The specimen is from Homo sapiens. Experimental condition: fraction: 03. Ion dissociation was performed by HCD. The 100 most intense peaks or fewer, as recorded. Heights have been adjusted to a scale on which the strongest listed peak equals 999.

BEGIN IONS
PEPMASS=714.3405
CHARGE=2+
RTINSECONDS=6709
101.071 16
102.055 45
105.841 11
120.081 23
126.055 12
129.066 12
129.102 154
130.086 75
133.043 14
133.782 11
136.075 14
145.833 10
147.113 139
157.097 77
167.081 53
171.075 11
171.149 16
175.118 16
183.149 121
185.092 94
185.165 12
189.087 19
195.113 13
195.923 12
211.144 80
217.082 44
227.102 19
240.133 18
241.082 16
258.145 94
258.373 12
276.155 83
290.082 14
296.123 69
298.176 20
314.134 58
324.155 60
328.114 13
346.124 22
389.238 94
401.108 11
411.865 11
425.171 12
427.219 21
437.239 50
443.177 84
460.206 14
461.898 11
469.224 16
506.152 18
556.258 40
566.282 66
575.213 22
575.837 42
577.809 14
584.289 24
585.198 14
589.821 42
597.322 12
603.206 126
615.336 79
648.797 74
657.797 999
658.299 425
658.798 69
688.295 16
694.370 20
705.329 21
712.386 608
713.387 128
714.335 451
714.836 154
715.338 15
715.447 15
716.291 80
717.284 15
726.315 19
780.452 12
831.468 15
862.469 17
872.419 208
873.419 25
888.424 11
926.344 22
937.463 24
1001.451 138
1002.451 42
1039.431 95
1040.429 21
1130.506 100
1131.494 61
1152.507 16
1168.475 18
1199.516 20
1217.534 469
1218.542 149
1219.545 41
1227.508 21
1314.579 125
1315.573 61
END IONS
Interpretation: IPSEEC[Carbamidomethyl]PPELEK, 99%
Formula: C61H98N14O23S
Calculated monoisotopic mass: 1426.6650 Da
Precursor error: +1.0 ppm
Matched intensity: 90%
Bond coverage: 10 of 11
Organism: Homo sapiens
Precursor neutral mass: 1426.666 Da
What each peak is:
* 657.797 = y11 2+
* 712.386 = y6
* 1217.534 = y10
* 714.335 = precursor 2+
* 658.299 = y11 2+ isotope
* 872.419 = y7
* 129.102 = y1-H2O
* 714.836 = precursor 2+ isotope
* 1218.542 = y10 isotope
* 147.113 = y1
* 1001.451 = y8
* 713.387 = y6 isotope
* 603.206 = int. PSEEC[Carbamidomethyl]
* 1314.579 = y11
* 183.149 = a2
* 1130.506 = y9
* 1039.431 = b9
* 185.092 = int. PS
* 258.145 = y2-H2O
* 389.238 = y3
* 443.177 = int. PSEE
* 276.155 = y2
* 716.291 = b6
* 211.144 = b2
* 615.336 = y5
* 157.097 = int. PS-CO
* 130.086 = y1-NH3
* 648.797 = y11-H2O 2+
* 296.123 = int. PSE-H2O
* 658.798 = y11 2+ 2nd isotope
* 566.282 = int. PPELE
* 1315.573 = y11 isotope
* 324.155 = int. PPE
* 314.134 = int. PSE
* 167.081 = int. PS-H2O
* 437.239 = int. PPEL
* 102.055 = imm(E)
* 217.082 = int. SE
* 1002.451 = y8 isotope
* 1219.545 = y10 2nd isotope
* 556.258 = b5
* 873.419 = y7 isotope
* 346.124 = int. SEE
* 427.219 = b4
* 1040.429 = b9 isotope
* 705.329 = precursor-H2O 2+
* 694.370 = y6-H2O
* 1199.516 = y10-H2O
* 298.176 = b3
* 189.087 = int. SE-CO
* 227.102 = int. PE
* 506.152 = int. SEEC[Carbamidomethyl]
* 688.295 = a6
* 1152.507 = b10
* 715.338 = precursor 2+ 2nd isotope
* 133.043 = imm(C(cam))
* 290.082 = int. EC[Carbamidomethyl]
* 195.113 = int. PP
* 328.114 = int. SEE-H2O
* 597.322 = y5-H2O